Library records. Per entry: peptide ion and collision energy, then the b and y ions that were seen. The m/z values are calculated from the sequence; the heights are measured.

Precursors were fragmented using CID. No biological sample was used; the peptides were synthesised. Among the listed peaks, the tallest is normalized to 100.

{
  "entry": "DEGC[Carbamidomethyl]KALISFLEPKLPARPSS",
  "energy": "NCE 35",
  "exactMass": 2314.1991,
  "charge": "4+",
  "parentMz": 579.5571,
  "msms": {"193.082": [1, "y2"],"223.622": [1, "y4++"],"245.077": [10, "b2"],"259.140": [1, "y5++"],"290.135": [1, "y3"],"302.098": [1, "b3"],"307.666": [18, "y6++"],"318.191": [1, "y9+++"],"331.134": [1, "b6++"],"361.205": [1, "y10+++"],"364.208": [3, "y7++"],"387.676": [8, "b7++"],"398.900": [8, "y11+++"],"428.256": [2, "y8++"],"444.218": [17, "b8++"],"446.236": [3, "y4"],"447.922": [6, "y12+++"],"462.129": [3, "b4"],"476.933": [37, "y13+++"],"487.734": [11, "b9++"],"514.628": [29, "y14+++"],"517.273": [4, "y5"],"530.273": [7, "b14+++"],"541.304": [11, "y10++"],"552.322": [50, "y15+++"],"561.268": [100, "b10++"],"567.968": [36, "b15+++"],"590.224": [2, "b5"],"597.846": [25, "y11++"],"600.318": [2, "b16+++"],"614.326": [18, "y6"],"617.810": [7, "b11++"],"618.700": [4, "y17+++"],"661.261": [11, "b6"],"671.380": [36, "y12++"],"682.332": [8, "b12++"],"708.382": [4, "b19+++"],"714.896": [70, "y13++"],"727.410": [4, "y7"],"737.393": [13, "b20+++"],"771.438": [37, "y14++"],"774.345": [26, "b7"],"794.906": [13, "b14++"],"827.980": [3, "y15++"],"851.448": [21, "b15++"],"855.505": [1, "y8"],"863.499": [1, "y16++"],"887.429": [9, "b8"],"927.546": [1, "y17++"],"935.493": [1, "b17++"],"952.557": [1, "y9"],"974.461": [2, "b9"],"1013.543": [1, "b18++"],"1081.600": [1, "y10"],"1100.593": [1, "y20++"],"1105.586": [1, "b20++"],"1121.530": [1, "b10"],"1194.684": [1, "y11"],"1234.614": [1, "b11"],"1363.656": [1, "b12"]}
}

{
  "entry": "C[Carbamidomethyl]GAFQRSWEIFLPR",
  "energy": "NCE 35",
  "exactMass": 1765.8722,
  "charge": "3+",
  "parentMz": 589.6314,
  "msms": {"175.119": [3, "y1"],"218.059": [4, "b2"],"266.666": [1, "y4++"],"272.172": [11, "y2"],"289.096": [18, "b3"],"323.208": [5, "y5++"],"360.666": [3, "b6++"],"385.256": [18, "y3"],"387.729": [1, "y6++"],"404.182": [3, "b7++"],"436.165": [3, "b4"],"480.769": [2, "y7++"],"497.222": [16, "b8++"],"524.285": [2, "y8++"],"532.324": [58, "y4"],"561.743": [100, "b9++"],"564.224": [4, "b5"],"602.335": [9, "y9++"],"618.285": [27, "b10++"],"645.408": [36, "y5"],"666.365": [23, "y10++"],"691.819": [8, "b11++"],"720.325": [4, "b6"],"739.899": [60, "y11++"],"748.361": [5, "b12++"],"774.451": [27, "y6"],"775.417": [42, "y12++"],"803.928": [12, "y13++"],"807.357": [4, "b7"],"960.530": [2, "y7"],"993.436": [5, "b8"],"1047.562": [1, "y8"],"1122.479": [6, "b9"],"1235.563": [1, "b10"]}
}

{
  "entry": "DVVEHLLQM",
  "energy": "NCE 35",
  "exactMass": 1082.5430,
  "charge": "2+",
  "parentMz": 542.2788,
  "msms": {"215.103": [8, "b2"],"278.117": [26, "y2"],"290.640": [1, "b5++"],"314.171": [5, "b3"],"321.176": [1, "y5++"],"347.182": [3, "b6++"],"385.697": [2, "y6++"],"391.201": [6, "y3"],"403.724": [7, "b7++"],"435.231": [11, "y7++"],"443.214": [6, "b4"],"467.753": [72, "b8++"],"504.285": [7, "y4"],"580.273": [3, "b5"],"641.344": [2, "y5"],"693.357": [8, "b6"],"770.387": [5, "y6"],"806.441": [100, "b7"],"869.455": [12, "y7"],"934.499": [71, "b8"]}
}

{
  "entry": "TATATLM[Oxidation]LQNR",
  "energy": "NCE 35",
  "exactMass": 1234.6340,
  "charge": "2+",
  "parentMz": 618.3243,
  "msms": {"173.092": [1, "b2"],"175.119": [1, "y1"],"274.140": [7, "b3"],"289.162": [32, "y2"],"339.174": [1, "y5++"],"345.177": [5, "b4"],"395.716": [2, "y6++"],"417.220": [30, "y3"],"446.225": [15, "b5"],"446.239": [15, "y7++"],"481.758": [5, "y8++"],"530.305": [40, "y4"],"532.282": [100, "y9++"],"559.309": [15, "b6"],"567.800": [3, "y10++"],"677.340": [57, "y5"],"706.344": [11, "b7"],"790.424": [42, "y6"],"819.428": [12, "b8"],"891.472": [47, "y7"],"947.487": [21, "b9"],"962.509": [22, "y8"],"1061.530": [9, "b10"],"1063.556": [11, "y9"],"1134.594": [1, "y10"]}
}

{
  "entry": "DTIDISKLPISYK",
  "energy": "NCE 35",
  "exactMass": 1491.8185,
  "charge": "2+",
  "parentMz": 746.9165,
  "msms": {"217.082": [2, "b2"],"310.176": [7, "y2"],"330.166": [8, "b3"],"387.206": [1, "b7++"],"397.208": [19, "y3"],"424.766": [1, "y7++"],"445.193": [37, "b4"],"468.282": [1, "y8++"],"492.274": [1, "b9++"],"510.292": [3, "y4"],"524.824": [12, "y9++"],"558.277": [15, "b5"],"582.337": [30, "y10++"],"592.332": [2, "b11++"],"607.345": [73, "y5"],"638.879": [32, "y11++"],"645.309": [10, "b6"],"673.864": [2, "b12++"],"689.403": [45, "y12++"],"720.429": [53, "y6"],"773.404": [5, "b7"],"848.524": [27, "y7"],"886.488": [34, "b8"],"935.556": [100, "y8"],"983.541": [2, "b9"],"1048.640": [31, "y9"],"1096.625": [15, "b10"],"1163.667": [28, "y10"],"1183.657": [6, "b11"],"1276.751": [3, "y11"],"1346.720": [5, "b12"],"1377.799": [1, "y12"]}
}

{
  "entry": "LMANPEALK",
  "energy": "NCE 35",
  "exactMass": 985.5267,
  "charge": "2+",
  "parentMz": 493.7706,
  "msms": {"147.113": [1, "y1"],"245.132": [21, "b2"],"260.197": [1, "y2"],"279.168": [1, "y5++"],"316.169": [4, "b3"],"331.234": [1, "y3"],"336.190": [1, "y6++"],"371.708": [1, "y7++"],"430.212": [7, "b4"],"437.229": [4, "y8++"],"460.277": [1, "y4"],"527.265": [1, "b5"],"557.329": [18, "y5"],"656.307": [1, "b6"],"671.372": [13, "y6"],"727.344": [1, "b7"],"742.409": [100, "y7"],"840.428": [2, "b8"],"873.450": [6, "y8"]}
}

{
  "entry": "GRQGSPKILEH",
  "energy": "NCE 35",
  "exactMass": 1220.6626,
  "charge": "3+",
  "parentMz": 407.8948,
  "msms": {"143.063": [1, "y2++"],"156.077": [86, "y1"],"200.109": [2, "b4++"],"214.130": [4, "b2"],"243.625": [5, "b5++"],"256.147": [11, "y4++"],"285.119": [11, "y2"],"292.151": [13, "b6++"],"320.195": [1, "y5++"],"342.188": [4, "b3"],"356.198": [10, "b7++"],"368.721": [39, "y6++"],"398.203": [46, "y3"],"399.210": [19, "b4"],"412.237": [8, "y7++"],"412.741": [8, "b8++"],"440.748": [2, "y8++"],"469.283": [22, "b9++"],"486.242": [88, "b5"],"504.777": [3, "y9++"],"511.287": [100, "y4"],"533.804": [98, "b10++"],"583.295": [6, "b6"],"639.382": [7, "y5"],"711.390": [14, "b7"],"736.435": [5, "y6"],"823.467": [2, "y7"],"824.474": [4, "b8"],"880.489": [1, "y8"],"937.558": [1, "b9"]}
}

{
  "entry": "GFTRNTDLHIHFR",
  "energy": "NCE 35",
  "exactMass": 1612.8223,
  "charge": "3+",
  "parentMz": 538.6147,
  "msms": {"175.119": [2, "y1"],"205.097": [1, "b2"],"230.127": [1, "y3++"],"286.669": [1, "y4++"],"306.145": [1, "b3"],"322.187": [5, "y2"],"339.172": [1, "b6++"],"355.198": [14, "y5++"],"411.740": [100, "y6++"],"453.227": [7, "b8++"],"459.246": [32, "y3"],"462.246": [2, "b4"],"469.254": [1, "y7++"],"519.778": [41, "y8++"],"521.757": [29, "b9++"],"572.330": [39, "y4"],"576.289": [2, "b5"],"576.799": [2, "y9++"],"578.299": [12, "b10++"],"646.828": [3, "b11++"],"677.337": [2, "b6"],"705.373": [3, "y11++"],"709.389": [5, "y5"],"720.363": [3, "b12++"],"792.363": [68, "b7"],"822.473": [1, "y6"],"905.448": [13, "b8"],"937.500": [1, "y7"],"1042.506": [1, "b9"],"1155.591": [1, "b10"]}
}

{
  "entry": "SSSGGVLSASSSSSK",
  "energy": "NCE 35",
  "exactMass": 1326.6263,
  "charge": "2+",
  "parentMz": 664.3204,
  "msms": {"234.145": [2, "y2"],"262.103": [1, "b3"],"319.125": [2, "b4"],"321.177": [6, "y3"],"327.159": [1, "y7++"],"376.146": [2, "b5"],"408.209": [14, "y4"],"427.217": [1, "y9++"],"475.215": [18, "b6"],"495.241": [19, "y5"],"505.262": [1, "y11++"],"533.772": [1, "y12++"],"577.288": [20, "y13++"],"582.273": [33, "y6"],"588.299": [19, "b7"],"620.804": [1, "y14++"],"653.310": [37, "y7"],"675.331": [4, "b8"],"740.342": [88, "y8"],"746.368": [9, "b9"],"833.400": [7, "b10"],"853.426": [100, "y9"],"920.432": [6, "b11"],"952.495": [11, "y10"],"1007.464": [3, "b12"],"1009.516": [8, "y11"],"1066.537": [9, "y12"],"1094.496": [2, "b13"],"1153.570": [4, "y13"],"1181.528": [1, "b14"]}
}

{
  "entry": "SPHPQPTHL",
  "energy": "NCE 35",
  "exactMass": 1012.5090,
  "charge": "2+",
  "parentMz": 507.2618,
  "msms": {"185.092": [1, "b2"],"210.106": [1, "b4++"],"269.161": [1, "y2"],"274.135": [1, "b5++"],"322.151": [3, "b3"],"346.690": [4, "y6++"],"370.208": [1, "y3"],"373.185": [1, "b7++"],"415.219": [100, "y7++"],"419.204": [1, "b4"],"441.714": [6, "b8++"],"463.746": [1, "y8++"],"467.261": [2, "y4"],"547.262": [1, "b5"],"595.320": [1, "y5"],"644.315": [1, "b6"],"692.373": [7, "y6"],"745.363": [1, "b7"],"829.432": [1, "y7"],"882.422": [1, "b8"],"926.484": [1, "y8"]}
}

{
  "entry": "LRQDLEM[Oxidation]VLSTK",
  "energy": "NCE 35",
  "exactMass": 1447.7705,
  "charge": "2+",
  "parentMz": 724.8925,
  "msms": {"248.160": [18, "y2"],"270.192": [9, "b2"],"335.193": [55, "y3"],"378.206": [1, "b6++"],"398.251": [5, "b3"],"412.215": [3, "y7++"],"448.277": [35, "y4"],"451.724": [16, "b7++"],"501.258": [25, "b8++"],"513.278": [79, "b4"],"526.271": [7, "y9++"],"547.345": [14, "y5"],"557.800": [12, "b9++"],"590.300": [2, "y10++"],"601.316": [5, "b10++"],"626.362": [18, "b5"],"651.840": [3, "b11++"],"668.350": [8, "y11++"],"694.380": [54, "y6"],"755.405": [51, "b6"],"823.423": [10, "y7"],"902.440": [27, "b7"],"936.507": [57, "y8"],"1001.508": [66, "b8"],"1051.534": [26, "y9"],"1114.593": [100, "b9"],"1179.593": [16, "y10"],"1201.625": [41, "b10"],"1302.672": [30, "b11"]}
}

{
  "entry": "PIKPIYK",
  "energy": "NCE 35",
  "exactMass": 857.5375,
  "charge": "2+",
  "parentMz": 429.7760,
  "msms": {"147.113": [5, "y1"],"211.144": [22, "b2"],"218.650": [1, "b4++"],"275.192": [1, "b5++"],"310.176": [10, "y2"],"324.708": [2, "y5++"],"339.239": [10, "b3"],"356.723": [2, "b6++"],"381.250": [5, "y6++"],"423.260": [1, "y3"],"436.292": [1, "b4"],"520.313": [49, "y4"],"549.376": [7, "b5"],"648.408": [100, "y5"],"712.439": [22, "b6"],"761.492": [22, "y6"]}
}

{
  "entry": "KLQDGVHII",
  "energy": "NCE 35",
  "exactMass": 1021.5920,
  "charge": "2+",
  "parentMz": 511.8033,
  "msms": {"241.160": [1, "y4++"],"242.186": [2, "b2"],"243.140": [1, "b4++"],"245.186": [7, "y2"],"321.184": [1, "b6++"],"327.184": [1, "y6++"],"370.245": [1, "b3"],"382.245": [9, "y3"],"389.714": [100, "b7++"],"391.214": [1, "y7++"],"446.256": [59, "b8++"],"447.756": [1, "y8++"],"481.313": [1, "y4"],"485.272": [13, "b4"],"538.335": [10, "y5"],"542.293": [1, "b5"],"641.362": [14, "b6"],"653.362": [4, "y6"],"778.421": [29, "b7"],"781.420": [5, "y7"],"891.505": [1, "b8"],"894.504": [8, "y8"]}
}

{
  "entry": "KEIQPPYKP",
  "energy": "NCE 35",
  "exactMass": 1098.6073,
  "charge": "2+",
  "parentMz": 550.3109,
  "msms": {"244.166": [6, "y2"],"250.147": [1, "b4++"],"258.145": [8, "b2"],"301.171": [1, "y5++"],"347.200": [2, "b6++"],"365.200": [3, "y6++"],"371.229": [11, "b3"],"407.229": [5, "y3"],"486.263": [100, "y8++"],"492.779": [45, "b8++"],"499.287": [45, "b4"],"504.282": [20, "y4"],"596.340": [9, "b5"],"601.334": [43, "y5"],"693.393": [13, "b6"],"729.393": [12, "y6"],"842.477": [18, "y7"],"856.456": [78, "b7"],"971.520": [31, "y8"],"984.551": [65, "b8"]}
}